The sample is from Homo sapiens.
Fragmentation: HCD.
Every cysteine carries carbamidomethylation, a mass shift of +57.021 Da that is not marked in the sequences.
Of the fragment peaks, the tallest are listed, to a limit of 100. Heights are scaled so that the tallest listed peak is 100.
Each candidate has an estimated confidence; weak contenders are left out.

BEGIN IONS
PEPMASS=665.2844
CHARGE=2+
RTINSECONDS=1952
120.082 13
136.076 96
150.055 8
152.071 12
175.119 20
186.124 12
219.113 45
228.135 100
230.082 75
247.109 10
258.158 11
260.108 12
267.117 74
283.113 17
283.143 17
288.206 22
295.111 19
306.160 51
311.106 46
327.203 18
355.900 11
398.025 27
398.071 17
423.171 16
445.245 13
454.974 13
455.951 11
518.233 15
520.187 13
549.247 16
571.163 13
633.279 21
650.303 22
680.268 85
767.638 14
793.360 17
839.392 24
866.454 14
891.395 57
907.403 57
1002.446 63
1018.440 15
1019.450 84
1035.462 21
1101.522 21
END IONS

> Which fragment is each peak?
Imm-Y (136.076), y1 (175.119), y2-64 (258.158), a2 (267.117), b2 (295.111), b3 (423.171), y8^2 (518.233), b4-17 (520.187), b5-17 (633.279), b5 (650.303), y5 (680.268), y6 (793.360), y7 (907.403), y8-17 (1018.440), y8 (1035.462)

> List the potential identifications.
YMQNIDQDM[Oxidation]R
Confidence in the match: almost certain, 98%
Lower-ranked matches: none

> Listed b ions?
b2, b3 and b5.

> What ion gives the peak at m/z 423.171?
m/z 423.171 corresponds to b3, i.e. the first 3 residues (YMQ), charge 1+.